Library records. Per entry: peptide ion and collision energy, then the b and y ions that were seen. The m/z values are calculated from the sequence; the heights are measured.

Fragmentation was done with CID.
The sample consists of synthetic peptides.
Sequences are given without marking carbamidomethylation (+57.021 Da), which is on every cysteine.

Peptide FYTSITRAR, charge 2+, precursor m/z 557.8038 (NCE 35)
```
- 967.5320	9 = y8
- 940.4887	91 = b8
- 869.4516	68 = b7
- 804.4686	79 = y7
- 713.3505	9 = b6
- 703.4210	47 = y6
- 616.3889	32 = y5
- 612.3028	9 = b5
- 503.3049	59 = y4
- 499.2187	21 = b4
- 484.2696	97 = y8++
- 470.7480	18 = b8++
- 435.2294	9 = b7++
- 412.1867	44 = b3
- 402.2572	100 = y3
- 352.2141	35 = y6++
- 311.1390	79 = b2
- 308.6981	12 = y5++
- 252.1561	6 = y4++
- 246.1561	24 = y2
- 175.1190	62 = y1
```

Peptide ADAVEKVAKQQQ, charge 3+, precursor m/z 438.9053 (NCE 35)
```
- 713.3828	2 = b7
- 622.3357	8 = y11++
- 614.3144	2 = b6
- 602.3256	5 = y5
- 584.8196	9 = b11++
- 564.8222	100 = y10++
- 531.2885	5 = y4
- 529.3036	27 = y9++
- 520.7904	3 = b10++
- 479.7694	45 = y8++
- 415.2481	5 = y7++
- 403.1936	2 = y3
- 392.7136	4 = b8++
- 357.1768	7 = b4
- 351.2007	3 = y6++
- 301.6665	3 = y5++
- 258.1085	5 = b3
- 187.0713	10 = b2
- 147.0764	12 = y1
```

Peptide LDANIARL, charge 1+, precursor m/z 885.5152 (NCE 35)
```
- 772.4312	21 = y7
- 754.4206	5 = b7
- 657.4042	100 = y6
- 527.2824	2 = b5
- 414.1983	1 = b4
```